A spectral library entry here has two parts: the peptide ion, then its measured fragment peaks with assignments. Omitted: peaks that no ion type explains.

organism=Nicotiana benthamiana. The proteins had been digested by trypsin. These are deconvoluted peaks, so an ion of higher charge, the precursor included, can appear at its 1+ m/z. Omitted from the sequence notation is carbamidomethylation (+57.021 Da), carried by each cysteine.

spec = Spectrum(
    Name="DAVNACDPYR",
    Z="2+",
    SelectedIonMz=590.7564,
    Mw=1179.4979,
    mz=[136.076, 158.092, 159.076, 175.119, 186.087, 187.071, 214.119, 258.145, 285.156, 286.140, 418.208, 435.235, 471.220, 550.262, 710.293, 781.329, 878.346, 895.373, 977.413, 994.440],
    int=[14.1, 5.6, 35.5, 18.6, 6.9, 62.3, 13.4, 5.1, 6.6, 12.9, 6.1, 91.9, 4.1, 14.3, 36.7, 46.4, 17.1, 100.0, 3.9, 11.2],
    ion=["imm. Y", "y1-NH3", "a2", "y1", "int(NA)", "b2", "int(VN)", "a3", "int(AVN)", "b3", "y3-NH3", "y3", "b5", "y4", "y5", "y6", "y7-NH3", "y7", "y8-NH3", "y8"]
)
Reliability: 0.99

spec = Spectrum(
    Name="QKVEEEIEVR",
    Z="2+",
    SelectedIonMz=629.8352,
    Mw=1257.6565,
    mz=[101.072, 102.055, 175.119, 239.150, 240.134, 274.187, 339.203, 356.229, 403.230, 516.314, 645.357, 774.400, 885.431, 903.442, 1002.511],
    int=[16.8, 12.9, 42.9, 34.6, 43.4, 40.5, 22.1, 13.5, 15.0, 19.5, 31.1, 46.0, 12.7, 84.8, 100.0],
    ion=["a1", "imm. E", "y1", "b2-H2O", "b2-NH3", "y2", "b3-NH3", "b3", "y3", "y4", "y5", "y6", "y7-H2O", "y7", "y8"]
)
Reliability: 0.99

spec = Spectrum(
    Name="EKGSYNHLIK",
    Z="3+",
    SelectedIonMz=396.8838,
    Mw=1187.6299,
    mz=[102.055, 110.072, 129.102, 130.086, 136.076, 147.113, 240.134, 251.151, 255.673, 260.197, 373.280, 510.340, 624.383, 787.446, 798.353, 911.437, 931.499],
    int=[10.8, 29.9, 100.0, 30.2, 32.9, 39.7, 12.3, 6.6, 5.5, 11.5, 7.2, 6.5, 4.9, 5.2, 15.1, 5.7, 17.0],
    ion=["a1", "imm. H", "y1-H2O", "y1-NH3", "imm. Y", "y1", "b2-H2O", "int(HL)", "y4(2+)", "y2", "y3", "y4", "y5", "y6", "b7-H2O", "b8-H2O", "y8"]
)
Reliability: 0.99

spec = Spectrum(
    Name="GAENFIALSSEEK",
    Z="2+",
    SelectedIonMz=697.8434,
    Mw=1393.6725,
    mz=[101.071, 102.055, 120.081, 129.066, 129.102, 130.086, 147.113, 226.082, 234.124, 244.093, 258.109, 262.119, 276.155, 372.151, 492.230, 502.193, 519.220, 579.263, 692.347, 763.384, 876.468, 1023.537, 1137.578],
    int=[17.0, 17.2, 28.3, 24.4, 26.5, 7.7, 22.0, 6.9, 8.3, 12.9, 7.8, 8.5, 10.5, 7.2, 14.7, 12.8, 16.3, 38.0, 30.6, 100.0, 65.7, 20.1, 15.4],
    ion=["a2", "imm. E", "imm. F", "b2", "y1-H2O", "y1-NH3", "y1", "int(EN-H2O)", "int(NF-CO)", "int(EN)", "b3", "int(NF)", "y2", "b4", "y4", "b5-NH3", "b5", "y5", "y6", "y7", "y8", "y9", "y10"]
)
Reliability: 0.99

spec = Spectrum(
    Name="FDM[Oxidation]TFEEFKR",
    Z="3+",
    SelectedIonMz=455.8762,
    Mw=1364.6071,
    mz=[102.055, 120.081, 175.119, 221.128, 235.108, 249.123, 263.070, 263.103, 303.214, 345.682, 450.282, 561.314, 579.325, 708.368, 855.436, 938.473, 956.484, 1039.521, 1103.520, 1154.548, 1200.536, 1218.546],
    int=[2.9, 100.0, 9.0, 3.0, 6.0, 1.9, 4.4, 4.0, 2.7, 1.6, 5.8, 2.6, 8.9, 12.0, 14.3, 5.5, 11.6, 3.5, 2.7, 6.4, 2.2, 5.0],
    ion=["imm. E", "imm. F", "y1", "int(TF-CO)", "a2", "int(TF)", "int(DM[Oxidation])", "b2", "y2", "y5-H2O(2+)", "y3", "y4-H2O", "y4", "y5", "y6", "y7-H2O", "y7", "y8-CH4SO", "y8", "y9-CH4SO", "y9-H2O", "y9"]
)
Reliability: 0.99